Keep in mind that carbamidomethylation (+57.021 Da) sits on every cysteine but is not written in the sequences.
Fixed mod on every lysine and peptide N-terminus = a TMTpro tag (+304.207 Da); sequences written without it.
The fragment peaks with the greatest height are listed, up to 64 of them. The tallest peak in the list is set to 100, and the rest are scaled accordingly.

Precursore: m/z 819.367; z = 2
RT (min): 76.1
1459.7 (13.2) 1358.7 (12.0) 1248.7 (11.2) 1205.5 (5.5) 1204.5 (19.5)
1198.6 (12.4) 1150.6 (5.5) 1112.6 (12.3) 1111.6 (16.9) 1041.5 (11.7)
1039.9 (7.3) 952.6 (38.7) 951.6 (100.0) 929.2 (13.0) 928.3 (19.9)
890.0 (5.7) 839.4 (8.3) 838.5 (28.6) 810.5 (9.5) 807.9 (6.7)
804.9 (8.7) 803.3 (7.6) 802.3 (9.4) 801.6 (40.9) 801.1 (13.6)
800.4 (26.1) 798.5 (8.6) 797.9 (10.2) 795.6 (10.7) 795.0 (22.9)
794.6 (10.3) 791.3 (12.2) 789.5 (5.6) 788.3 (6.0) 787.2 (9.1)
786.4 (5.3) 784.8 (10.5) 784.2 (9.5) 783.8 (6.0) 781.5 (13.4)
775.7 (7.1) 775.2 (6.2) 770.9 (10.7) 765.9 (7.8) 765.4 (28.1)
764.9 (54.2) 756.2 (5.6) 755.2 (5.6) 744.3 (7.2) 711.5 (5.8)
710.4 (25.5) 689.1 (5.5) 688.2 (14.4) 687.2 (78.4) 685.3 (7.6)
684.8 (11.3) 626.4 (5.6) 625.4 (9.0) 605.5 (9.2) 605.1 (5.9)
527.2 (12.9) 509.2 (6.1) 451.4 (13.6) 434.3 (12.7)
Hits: {"EYLGAICSCTC": "99%"}
Calculated mass: 1636.7220 Da
Intensity explained: 51%
Backbone bonds with an ion: 9 of 10
Source protein: Fibronectin (FN1, P02751)
Residues: 2402-2412
Species: Homo sapiens
Peptide ends: one end was not made by the enzyme
Order not shown by the fragments: G4-A5
Annotation: [(951.6, "b_6"), (687.2, "y_5"), (952.6, "b_6 isotope"), (838.5, "b_5"), (800.4, "y_6"), (710.4, "b_3"), (928.3, "y_8"), (1204.5, "y_10"), (1111.6, "b_7"), (688.2, "y_5 isotope"), (1459.7, "b_10"), (929.2, "y_8 isotope"), (527.2, "y_4"), (434.3, "b_1"), (1198.6, "b_8"), (1112.6, "b_7 isotope"), (1358.7, "b_9"), (1041.5, "y_9"), (839.4, "b_5 isotope"), (509.2, "y_4-H2O"), (711.5, "b_3 isotope"), (1205.5, "y_10 isotope")]

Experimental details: The sample was prepared from Homo sapiens. Sample details: material: cultured cells; extract: OOPS interface (RNA-bound proteins); mixed conditions: mesothelioma patient-derived cell lines 7T, 8T, 13T and healthy primary control cells. Protein cleavage by trypsin. Data were collected with CID fragmentation on Orbitrap Fusion Lumos. Fragment tolerance: 0.5 m/z.